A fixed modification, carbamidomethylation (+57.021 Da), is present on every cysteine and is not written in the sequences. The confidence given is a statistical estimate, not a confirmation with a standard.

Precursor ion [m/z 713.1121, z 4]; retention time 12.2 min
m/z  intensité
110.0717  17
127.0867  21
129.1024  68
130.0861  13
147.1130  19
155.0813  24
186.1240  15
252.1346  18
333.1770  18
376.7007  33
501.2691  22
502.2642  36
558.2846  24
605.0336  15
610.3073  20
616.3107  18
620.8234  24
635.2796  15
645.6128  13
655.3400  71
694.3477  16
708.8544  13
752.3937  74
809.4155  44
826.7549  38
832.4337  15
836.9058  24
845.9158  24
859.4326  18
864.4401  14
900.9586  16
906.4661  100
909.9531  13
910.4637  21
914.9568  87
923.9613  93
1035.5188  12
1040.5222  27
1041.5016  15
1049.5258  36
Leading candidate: EGGKGPRGETGPAGRPGEVGPPGPPGPAGEK (prob. 90%)
Mods: none
Chemical formula: C121H193N39O41
Monoisotopic mass: 2848.4216 Da
Error: -0.8 ppm
Explained intensity: 80%
Cleavages seen: 11 of 30
From protein: Collagen alpha-1(I) chain (COL1A1, P02452)
Organism: Homo sapiens
Peak annotations: {"internal GP-CO": 127.0867, "y1-H2O": 129.1024, "y1-NH3": 130.0861, "y1": 147.1130, "internal GP": 155.0813, "internal GK": 186.1240, "internal GPP": 252.1346, "y3": 333.1770, "y8++": 376.7007, "y5": 501.2691, "y11++": 502.2642, "y6": 558.2846, "b20+++": 616.3107, "y7": 655.3400, "prec-NH3++++": 708.8544, "y8": 752.3937, "y9": 809.4155, "y27+++": 826.7549, "b18-H2O++": 836.9058, "b18++": 845.9158, "y10": 906.4661, "b20-H2O++": 914.9568, "b20++": 923.9613, "b23-H2O++": 1040.5222, "b23++": 1049.5258}

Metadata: Sample from Homo sapiens. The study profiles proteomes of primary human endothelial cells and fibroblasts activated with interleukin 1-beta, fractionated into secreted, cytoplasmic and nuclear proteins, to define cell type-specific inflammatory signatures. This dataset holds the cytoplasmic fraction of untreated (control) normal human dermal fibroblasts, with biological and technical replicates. Recorded for this sample: material: primary fibroblasts; treatment: untreated control; extract: cytoplasmic fraction; method: LC-MS/MS data-dependent, Q Exactive, label-free. The peptides result from digestion with trypsin. Fragmentation technique: HCD.